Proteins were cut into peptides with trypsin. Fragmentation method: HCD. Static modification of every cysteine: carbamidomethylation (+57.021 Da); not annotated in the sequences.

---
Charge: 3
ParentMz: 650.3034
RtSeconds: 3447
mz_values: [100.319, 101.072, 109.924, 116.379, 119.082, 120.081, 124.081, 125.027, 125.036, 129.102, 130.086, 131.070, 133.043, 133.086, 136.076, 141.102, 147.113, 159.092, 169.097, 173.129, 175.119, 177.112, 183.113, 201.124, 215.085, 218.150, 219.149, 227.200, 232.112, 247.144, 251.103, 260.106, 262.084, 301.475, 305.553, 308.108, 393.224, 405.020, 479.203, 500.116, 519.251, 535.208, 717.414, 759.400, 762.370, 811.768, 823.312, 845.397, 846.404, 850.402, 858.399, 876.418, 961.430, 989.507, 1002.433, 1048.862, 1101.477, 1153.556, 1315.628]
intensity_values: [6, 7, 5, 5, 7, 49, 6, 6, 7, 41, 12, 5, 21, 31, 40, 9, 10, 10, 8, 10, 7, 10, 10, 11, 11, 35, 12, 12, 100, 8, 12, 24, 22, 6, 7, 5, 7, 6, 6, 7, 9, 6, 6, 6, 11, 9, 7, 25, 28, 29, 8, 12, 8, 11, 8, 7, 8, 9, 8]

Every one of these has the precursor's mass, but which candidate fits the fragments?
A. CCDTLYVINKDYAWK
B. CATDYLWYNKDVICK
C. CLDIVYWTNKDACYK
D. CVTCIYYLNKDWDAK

Option D: CVTCIYYLNKDWDAK.

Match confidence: 99%
Fragment ions:
147.113: y1
218.150: y2
519.251: y4
762.370: y6
876.418: y7
989.507: y8
845.397: y13^2+
260.106: b2
1315.628: b10
129.102: y1-18
130.086: y1-17
201.124: y2-17
858.399: y7-18
133.043: a1
232.112: a2
262.084: TC internal
136.076: Y immonium
159.092: W immonium